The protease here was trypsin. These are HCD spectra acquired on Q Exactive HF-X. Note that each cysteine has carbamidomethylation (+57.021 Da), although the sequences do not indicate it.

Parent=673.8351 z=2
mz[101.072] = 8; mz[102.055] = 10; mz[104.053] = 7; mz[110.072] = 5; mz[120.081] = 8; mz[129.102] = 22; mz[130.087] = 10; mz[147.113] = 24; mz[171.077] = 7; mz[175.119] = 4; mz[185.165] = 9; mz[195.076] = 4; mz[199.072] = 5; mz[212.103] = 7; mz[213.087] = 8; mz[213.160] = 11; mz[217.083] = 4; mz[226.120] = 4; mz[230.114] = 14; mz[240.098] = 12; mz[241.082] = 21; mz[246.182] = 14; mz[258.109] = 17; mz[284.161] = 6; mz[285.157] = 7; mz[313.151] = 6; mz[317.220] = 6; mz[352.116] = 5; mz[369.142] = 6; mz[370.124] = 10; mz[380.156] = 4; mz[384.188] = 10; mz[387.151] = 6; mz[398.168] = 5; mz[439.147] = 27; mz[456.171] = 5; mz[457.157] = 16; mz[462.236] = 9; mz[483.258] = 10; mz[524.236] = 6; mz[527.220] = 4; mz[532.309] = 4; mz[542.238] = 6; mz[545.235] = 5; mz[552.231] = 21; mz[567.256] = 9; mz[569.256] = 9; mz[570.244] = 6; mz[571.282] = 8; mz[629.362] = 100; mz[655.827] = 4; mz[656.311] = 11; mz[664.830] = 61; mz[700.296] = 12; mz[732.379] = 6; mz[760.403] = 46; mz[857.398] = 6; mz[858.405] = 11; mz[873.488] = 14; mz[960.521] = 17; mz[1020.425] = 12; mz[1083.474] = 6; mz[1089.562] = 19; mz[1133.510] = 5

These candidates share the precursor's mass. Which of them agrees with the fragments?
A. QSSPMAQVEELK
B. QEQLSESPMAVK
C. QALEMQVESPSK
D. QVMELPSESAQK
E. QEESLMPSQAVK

E, peptide QEESLMPSQAVK. b and y ions that find a matching peak: 1 for A, 5 for B, 1 for C, 1 for D and 11 for E.

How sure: 0.99
Annotation: 147.113 (y1); 246.182 (y2); 317.220 (y3); 532.309 (y5); 629.362 (y6); 760.403 (y7); 873.488 (y8); 960.521 (y9); 1089.562 (y10); 258.109 (b2); 387.151 (b3); 129.102 (y1-H2O); 130.087 (y1-NH3); 240.098 (b2-H2O); 241.082 (b2-NH3); 369.142 (b3-H2O); 370.124 (b3-NH3); 456.171 (b4-H2O); 457.157 (b4-NH3); 569.256 (b5-H2O); 570.244 (b5-NH3); 700.296 (b6-H2O); 1083.474 (b10-H2O); 101.072 (a1); 230.114 (a2); 664.830 (parent-H2O^2); 199.072 (internal ES-H2O); 217.083 (internal ES); 313.151 (internal PSQ); 384.188 (internal PSQA); 483.258 (internal PSQAV); 102.055 (Imm-E); 104.053 (Imm-M)